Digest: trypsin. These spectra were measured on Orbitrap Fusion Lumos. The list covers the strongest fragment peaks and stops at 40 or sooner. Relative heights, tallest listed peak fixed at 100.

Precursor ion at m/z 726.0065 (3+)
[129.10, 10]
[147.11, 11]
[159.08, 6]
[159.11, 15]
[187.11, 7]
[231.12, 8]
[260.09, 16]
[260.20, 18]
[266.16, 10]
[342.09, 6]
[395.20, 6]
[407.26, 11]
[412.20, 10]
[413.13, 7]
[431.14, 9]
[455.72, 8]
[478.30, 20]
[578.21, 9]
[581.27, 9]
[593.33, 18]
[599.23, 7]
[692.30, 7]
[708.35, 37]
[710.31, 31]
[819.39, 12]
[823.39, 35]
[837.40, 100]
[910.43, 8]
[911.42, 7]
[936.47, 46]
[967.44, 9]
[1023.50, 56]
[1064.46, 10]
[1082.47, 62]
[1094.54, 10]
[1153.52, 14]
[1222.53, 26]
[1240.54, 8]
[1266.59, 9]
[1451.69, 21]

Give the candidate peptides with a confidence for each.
{"KHEADELSGDASVEDDAFIK": "confident"}

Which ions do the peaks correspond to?
| m/z | ion |
|---|---|
| 837.40 | y7 |
| 1082.47 | b10 |
| 1023.50 | y9 |
| 936.47 | y8 |
| 708.35 | y6 |
| 823.39 | b7 |
| 710.31 | b6 |
| 1222.53 | b12-H2O |
| 478.30 | y4 |
| 593.33 | y5 |
| 260.20 | y2 |
| 260.09 | int SGD |
| 159.11 | int SV-CO |
| 1153.52 | b11 |
| 819.39 | y7-H2O |
| 147.11 | y1 |
| 407.26 | y3 |
| 412.20 | b7 2+ |
| 129.10 | y1-H2O |
| 1064.46 | b10-H2O |
| 1094.54 | y10 |
| 266.16 | b2 |
| 967.44 | b9 |
| 1266.59 | y12 |
| 431.14 | int EDDA |
| 581.27 | b5 |
| 1240.54 | b12 |
| 455.72 | b8 2+ |
| 910.43 | b8 |
| 692.30 | b6-H2O |
| 187.11 | int SV |
| 159.08 | int AS |
| 395.20 | b3 |

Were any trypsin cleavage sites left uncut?
Yes, 1: after K1.

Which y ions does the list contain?
y1, y2, y3, y4, y5, y6, y7, y8, y9, y10 and y12.

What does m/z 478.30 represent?
That peak, m/z 478.30, is y4: the last 4 residues (AFIK), charge 1+.